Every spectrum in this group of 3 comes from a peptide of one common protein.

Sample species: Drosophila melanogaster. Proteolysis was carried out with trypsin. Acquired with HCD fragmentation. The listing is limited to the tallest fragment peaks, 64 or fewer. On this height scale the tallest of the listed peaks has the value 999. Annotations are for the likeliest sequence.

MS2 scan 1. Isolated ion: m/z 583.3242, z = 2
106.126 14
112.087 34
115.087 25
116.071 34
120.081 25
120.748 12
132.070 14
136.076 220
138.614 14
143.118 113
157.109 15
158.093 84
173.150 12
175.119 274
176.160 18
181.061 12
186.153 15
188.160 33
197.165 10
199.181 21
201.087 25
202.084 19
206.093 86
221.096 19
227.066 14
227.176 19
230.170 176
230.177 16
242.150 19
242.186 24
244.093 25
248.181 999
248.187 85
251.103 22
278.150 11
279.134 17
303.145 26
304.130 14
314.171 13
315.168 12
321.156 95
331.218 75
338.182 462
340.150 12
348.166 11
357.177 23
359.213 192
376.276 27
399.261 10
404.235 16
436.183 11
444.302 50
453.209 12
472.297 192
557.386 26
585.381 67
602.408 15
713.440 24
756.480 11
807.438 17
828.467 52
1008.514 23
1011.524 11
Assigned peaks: {"y1 +R": 175.12, "y2 +Y": 338.18, "y3 +D": 453.21, "y6 +LLQ": 807.44, "b1 +[+229.1629]-E": 359.21, "b2 +L": 472.30, "b3 +L": 585.38, "b4 +Q": 713.44, "b5 +D": 828.47, "y1-H2O": 157.11, "y1-NH3": 158.09, "y2-NH3": 321.16, "y3-NH3": 436.18, "a1": 331.22, "a2": 444.30, "a3": 557.39, "internal LL-CO": 199.18, "internal LL": 227.18, "internal LQ": 242.15, "internal QD": 244.09, "internal LQD": 357.18, "R-NH3 immonium": 112.09, "Y immonium": 136.08, "whole tag": 230.17}
Possible peptides: {"[+229.1629]-ELLQDYR": "99%"}

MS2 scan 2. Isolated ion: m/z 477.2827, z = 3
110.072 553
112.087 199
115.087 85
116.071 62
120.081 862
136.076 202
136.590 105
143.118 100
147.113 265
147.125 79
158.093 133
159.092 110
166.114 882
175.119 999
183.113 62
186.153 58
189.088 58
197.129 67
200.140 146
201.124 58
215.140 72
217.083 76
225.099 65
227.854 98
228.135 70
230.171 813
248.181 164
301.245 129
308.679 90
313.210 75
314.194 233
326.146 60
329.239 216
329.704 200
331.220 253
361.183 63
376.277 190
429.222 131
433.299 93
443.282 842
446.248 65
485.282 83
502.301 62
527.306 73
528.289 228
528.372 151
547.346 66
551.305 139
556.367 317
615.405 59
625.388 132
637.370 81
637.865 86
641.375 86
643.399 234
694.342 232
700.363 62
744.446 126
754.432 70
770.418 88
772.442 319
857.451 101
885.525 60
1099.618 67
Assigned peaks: {"y1 +R": 175.12, "y2 +R": 331.22, "y2^2+": 166.11, "y3 +D": 446.25, "y5^2+ +IV": 329.70, "y9^2+": 551.31, "b1 +[+229.1629]-V": 329.24, "b2 +N": 443.28, "b3 +L": 556.37, "b4 +S": 643.40, "b5 +E": 772.44, "b6 +I": 885.53, "b8 +VD": 1099.62, "y1-NH3": 158.09, "y2-H2O": 313.21, "y2-NH3": 314.19, "y3-NH3": 429.22, "y4-H2O": 527.31, "y4-NH3": 528.29, "y5-NH3": 641.38, "y6-NH3": 770.42, "y7-NH3": 857.45, "y8-H2O^2+": 485.28, "b4-H2O": 625.39, "b5-H2O": 754.43, "a1": 301.25, "a3": 528.37, "a4": 615.41, "a5": 744.45, "internal LS-H2O": 183.11, "internal SE-CO": 189.09, "internal NL-CO": 200.14, "internal LS": 201.12, "internal SE": 217.08, "internal NL": 228.14, "R-NH3 immonium": 112.09, "whole tag": 230.17}
Possible peptides: {"[+229.1629]-VNLSEIVDRR": "99%"}

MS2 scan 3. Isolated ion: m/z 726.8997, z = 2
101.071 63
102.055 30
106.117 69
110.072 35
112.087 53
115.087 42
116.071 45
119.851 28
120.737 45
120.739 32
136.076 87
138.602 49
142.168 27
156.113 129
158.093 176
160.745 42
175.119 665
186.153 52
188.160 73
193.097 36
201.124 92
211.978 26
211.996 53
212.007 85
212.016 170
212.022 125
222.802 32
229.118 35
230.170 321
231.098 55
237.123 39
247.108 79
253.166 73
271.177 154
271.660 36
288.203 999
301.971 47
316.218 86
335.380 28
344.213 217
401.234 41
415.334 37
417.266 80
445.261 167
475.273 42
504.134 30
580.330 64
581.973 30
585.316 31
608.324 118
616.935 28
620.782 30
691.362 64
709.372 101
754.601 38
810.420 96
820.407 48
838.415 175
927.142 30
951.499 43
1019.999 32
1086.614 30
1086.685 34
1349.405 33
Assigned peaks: {"y1 +R": 175.12, "y2 +L": 288.20, "b1 +[+229.1629]-N": 344.21, "b2 +T": 445.26, "b3 +Y": 608.32, "b4 +T": 709.37, "b5 +E": 838.42, "b6 +I": 951.50, "y1-NH3": 158.09, "y2-NH3": 271.18, "b4-H2O": 691.36, "b5-H2O": 820.41, "a1": 316.22, "a2": 417.27, "a3": 580.33, "a5": 810.42, "internal DL-CO": 201.12, "internal DL": 229.12, "internal TE": 231.10, "E immonium": 102.06, "R-NH3 immonium": 112.09, "Y immonium": 136.08, "whole tag": 230.17}
Possible peptides: {"[+229.1629]-NTYTEIVDLR": "99%"}

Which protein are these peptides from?
LD12377p (CG5253, Q9VCX7).

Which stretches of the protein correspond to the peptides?
NTYTEIVDLR (237-246), VNLSEIVDRR (318-327), ELLQDYR (842-848).

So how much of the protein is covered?
The peptides include 27 of the 948 residues of the protein (3%).